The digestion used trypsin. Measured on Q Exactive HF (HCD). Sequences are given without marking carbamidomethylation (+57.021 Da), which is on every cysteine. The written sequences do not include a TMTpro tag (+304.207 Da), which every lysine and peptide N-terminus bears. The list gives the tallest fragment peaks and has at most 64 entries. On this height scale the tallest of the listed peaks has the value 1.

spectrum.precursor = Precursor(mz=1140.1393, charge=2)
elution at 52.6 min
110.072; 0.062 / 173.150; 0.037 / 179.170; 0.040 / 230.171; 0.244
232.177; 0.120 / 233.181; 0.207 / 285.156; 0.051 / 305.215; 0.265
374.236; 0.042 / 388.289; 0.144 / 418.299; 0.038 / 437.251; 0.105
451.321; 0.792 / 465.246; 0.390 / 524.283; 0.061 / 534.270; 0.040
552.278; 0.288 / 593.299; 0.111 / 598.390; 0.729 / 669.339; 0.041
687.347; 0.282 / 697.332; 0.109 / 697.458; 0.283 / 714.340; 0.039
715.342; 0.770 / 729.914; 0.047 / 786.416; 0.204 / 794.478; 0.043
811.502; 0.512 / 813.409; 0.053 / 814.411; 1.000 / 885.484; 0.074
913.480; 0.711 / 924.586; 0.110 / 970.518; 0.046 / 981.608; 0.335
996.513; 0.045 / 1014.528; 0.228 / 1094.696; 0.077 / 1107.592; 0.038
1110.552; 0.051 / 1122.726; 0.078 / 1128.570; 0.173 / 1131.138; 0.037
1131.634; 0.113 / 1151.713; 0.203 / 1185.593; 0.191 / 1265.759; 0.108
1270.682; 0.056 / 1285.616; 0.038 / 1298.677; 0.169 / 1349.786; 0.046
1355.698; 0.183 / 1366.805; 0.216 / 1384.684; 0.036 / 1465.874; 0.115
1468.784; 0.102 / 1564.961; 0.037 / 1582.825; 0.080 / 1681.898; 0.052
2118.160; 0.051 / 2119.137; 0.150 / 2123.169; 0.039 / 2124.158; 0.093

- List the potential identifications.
    CSYVVTNGLGINVFK, 99%

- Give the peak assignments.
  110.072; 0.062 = ? / 173.150; 0.037 = ? / 179.170; 0.040 = ? / 230.171; 0.244 = ?
232.177; 0.120 = ? / 233.181; 0.207 = ? / 285.156; 0.051 = internal NGL / 305.215; 0.265 = intact tag
374.236; 0.042 = ? / 388.289; 0.144 = ? / 418.299; 0.038 = ? / 437.251; 0.105 = a1
451.321; 0.792 = y1 / 465.246; 0.390 = b1 / 524.283; 0.061 = a2 / 534.270; 0.040 = b2-H2O
552.278; 0.288 = b2 / 593.299; 0.111 = ? / 598.390; 0.729 = y2 / 669.339; 0.041 = ?
687.347; 0.282 = a3 / 697.332; 0.109 = b3-H2O / 697.458; 0.283 = y3 / 714.340; 0.039 = ?
715.342; 0.770 = b3 / 729.914; 0.047 = ? / 786.416; 0.204 = a4 / 794.478; 0.043 = y4-NH3
811.502; 0.512 = y4 / 813.409; 0.053 = ? / 814.411; 1.000 = b4 / 885.484; 0.074 = a5
913.480; 0.711 = b5 / 924.586; 0.110 = y5 / 970.518; 0.046 = ? / 981.608; 0.335 = y6
996.513; 0.045 = b6-H2O / 1014.528; 0.228 = b6 / 1094.696; 0.077 = y7 / 1107.592; 0.038 = ?
1110.552; 0.051 = b7-H2O / 1122.726; 0.078 = ? / 1128.570; 0.173 = b7 / 1131.138; 0.037 = precursor-H2O++
1131.634; 0.113 = precursor-NH3++ / 1151.713; 0.203 = y8 / 1185.593; 0.191 = b8 / 1265.759; 0.108 = y9
1270.682; 0.056 = a9 / 1285.616; 0.038 = ? / 1298.677; 0.169 = b9 / 1349.786; 0.046 = y10-NH3
1355.698; 0.183 = b10 / 1366.805; 0.216 = y10 / 1384.684; 0.036 = ? / 1465.874; 0.115 = y11
1468.784; 0.102 = b11 / 1564.961; 0.037 = ? / 1582.825; 0.080 = b12 / 1681.898; 0.052 = b13
2118.160; 0.051 = ? / 2119.137; 0.150 = ? / 2123.169; 0.039 = ? / 2124.158; 0.093 = ?